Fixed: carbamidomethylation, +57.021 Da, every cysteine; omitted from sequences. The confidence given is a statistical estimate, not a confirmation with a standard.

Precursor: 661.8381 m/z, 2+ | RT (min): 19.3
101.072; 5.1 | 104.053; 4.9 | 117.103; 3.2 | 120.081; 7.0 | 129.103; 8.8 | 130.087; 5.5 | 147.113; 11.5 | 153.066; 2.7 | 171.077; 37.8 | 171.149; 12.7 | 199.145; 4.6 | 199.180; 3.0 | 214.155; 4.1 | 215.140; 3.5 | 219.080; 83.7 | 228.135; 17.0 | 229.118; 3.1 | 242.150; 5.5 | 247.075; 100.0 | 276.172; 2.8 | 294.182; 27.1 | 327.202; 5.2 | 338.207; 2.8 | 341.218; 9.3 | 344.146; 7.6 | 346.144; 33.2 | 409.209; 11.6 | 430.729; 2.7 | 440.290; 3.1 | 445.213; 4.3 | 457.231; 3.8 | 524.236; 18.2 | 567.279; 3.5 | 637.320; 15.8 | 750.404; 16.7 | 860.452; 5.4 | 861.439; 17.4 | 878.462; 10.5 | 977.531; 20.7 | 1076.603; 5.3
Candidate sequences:
* DMVVQLIDDFK: 99%
PTMs: none
Precursor error: +2.2 ppm
Protein match: SRSF protein kinase 2 (SRPK2, P78362)
Precursor neutral mass: 1321.662 Da
Assignments: 147.11 [y(1)] | 294.18 [y(2)] | 409.21 [y(3)] | 524.24 [y(4)] | 637.32 [y(5)] | 750.40 [y(6)] | 878.46 [y(7)] | 977.53 [y(8)] | 1076.60 [y(9)] | 247.08 [b(2)] | 346.14 [b(3)] | 445.21 [b(4)] | 129.10 [y(1)-H2O] | 130.09 [y(1)-NH3] | 276.17 [y(2)-H2O] | 860.45 [y(7)-H2O] | 861.44 [y(7)-NH3] | 430.73 [y(7)-H2O++] | 219.08 [a(2)] | 171.15 [internal-VV-CO] | 199.15 [internal-VV] | 214.16 [internal-QL-CO] | 228.14 [internal-VQ] | 229.12 [internal-ID] | 242.15 [internal-QL] | 327.20 [internal-VVQ] | 341.22 [internal-VQL] | 344.15 [internal-IDD] | 440.29 [internal-VVQL] | 457.23 [internal-LIDD] | 101.07 [imm Q] | 104.05 [imm M] | 120.08 [imm F]

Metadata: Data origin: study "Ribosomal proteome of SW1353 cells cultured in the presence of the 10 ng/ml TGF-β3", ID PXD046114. Sampled organism(s): Homo sapiens. Recorded for this sample: strain: SW1353; material: isolated ribosomes (cytoplasmic fraction); treatment: control (medium refresh); time: 3 days; medium: DMEM high glucose with 10% fetal calf serum; extract: sucrose cushion ribosome pellet. Digestion was done with trypsin. What were the spectra measured on? Q Exactive HF.